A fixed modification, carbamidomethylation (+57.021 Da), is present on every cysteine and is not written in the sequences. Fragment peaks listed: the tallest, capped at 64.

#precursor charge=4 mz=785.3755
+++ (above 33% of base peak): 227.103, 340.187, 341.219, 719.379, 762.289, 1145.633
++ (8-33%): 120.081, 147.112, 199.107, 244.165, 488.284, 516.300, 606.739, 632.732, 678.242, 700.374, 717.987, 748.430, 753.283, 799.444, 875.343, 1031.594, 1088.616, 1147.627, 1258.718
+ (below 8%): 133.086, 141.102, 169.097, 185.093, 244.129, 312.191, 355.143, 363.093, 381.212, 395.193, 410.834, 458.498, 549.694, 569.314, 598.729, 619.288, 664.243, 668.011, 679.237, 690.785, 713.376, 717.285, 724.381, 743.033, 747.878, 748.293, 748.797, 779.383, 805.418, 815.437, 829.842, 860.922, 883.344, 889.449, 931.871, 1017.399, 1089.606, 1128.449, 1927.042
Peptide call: [Acetyl]-ERKCCVECPPCPAPPVAGPSVFLFPPK [fairly high]
Intensity explained: 30%; Bond coverage: 8 of 26; Protein: Immunoglobulin heavy constant gamma 2 (IGHG2, P01859); Residues: 99-125
Ion assignments: 341.219 [y3], 1088.616 [y10], 516.300 [y9^2], 120.081 [imm F], 1031.594 [y9], 488.284 [y4], 147.112 [y1], 244.165 [y2], 1258.718 [y12], 748.430 [y6], 355.143 [int. CPP]

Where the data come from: The sample material stems from Homo sapiens. The sample: material: colorectal tissue, microdissected cells (FFPE); clinical group: adenoma. Fragment ions were generated by HCD.